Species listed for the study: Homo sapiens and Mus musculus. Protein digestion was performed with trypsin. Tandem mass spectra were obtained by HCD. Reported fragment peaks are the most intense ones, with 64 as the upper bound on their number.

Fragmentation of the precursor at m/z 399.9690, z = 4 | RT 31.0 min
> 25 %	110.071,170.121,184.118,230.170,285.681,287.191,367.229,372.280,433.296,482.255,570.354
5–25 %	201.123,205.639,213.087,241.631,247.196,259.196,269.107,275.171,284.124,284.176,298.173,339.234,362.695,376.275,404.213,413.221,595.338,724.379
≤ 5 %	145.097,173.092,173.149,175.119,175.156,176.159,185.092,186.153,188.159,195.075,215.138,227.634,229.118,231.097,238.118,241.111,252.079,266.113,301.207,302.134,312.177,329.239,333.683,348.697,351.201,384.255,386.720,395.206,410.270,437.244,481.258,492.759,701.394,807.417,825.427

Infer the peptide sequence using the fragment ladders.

Precursor m/z 399.9690, charge 4+, neutral mass 1595.847 Da.

y series from the C-terminal end, starting value H2O + H+ (19.018):
y1 376.275: +357.257 = K(+229.16)
y2 433.296: +57.021 = G
y3 570.354: +137.058 = H
y4 701.394: +131.040 = M
What is left from the last y ion to MH+: 895.46 = unidentified residues

b series (read from the N-terminus; start 1.007, a proton):
b1 367.229: +366.222 = H with the terminal +229.16
b2 482.255: +115.026 = D
b3 595.338: +113.083 = L/I
b4 724.379: +129.041 = E
b5 825.427: +101.048 = T

Across the two ladders, b 825.427 to the complement of y 701.394: 71.04 = A

So the match is [+229.1629]-HDLETAMHGK[+229.1629], and its mass works out to 1595.850 Da. The mass differences alone cannot distinguish L from I.

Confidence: 0.99
Ion assignments:
110.071,Imm-H
145.097,internal-TA-CO
173.092,internal-TA
184.118,b1²⁺
201.123,internal-DL-CO
213.087,internal-ET-H2O
229.118,internal-DL
230.170,cleaved tag
231.097,internal-ET
241.111,internal-MH-CO
241.631,b2²⁺
269.107,internal-MH
284.124,internal-ETA-H2O
285.681,y3²⁺
298.173,b3²⁺
302.134,internal-ETA
339.234,a1
351.201,y4²⁺
362.695,b4²⁺
367.229,b1
376.275,y1
386.720,y5²⁺
404.213,b5-H2O²⁺
413.221,b5²⁺
433.296,y2
437.244,y6²⁺
482.255,b2
492.759,y7-H2O²⁺
570.354,y3
595.338,b3
701.394,y4
724.379,b4
807.417,b5-H2O
825.427,b5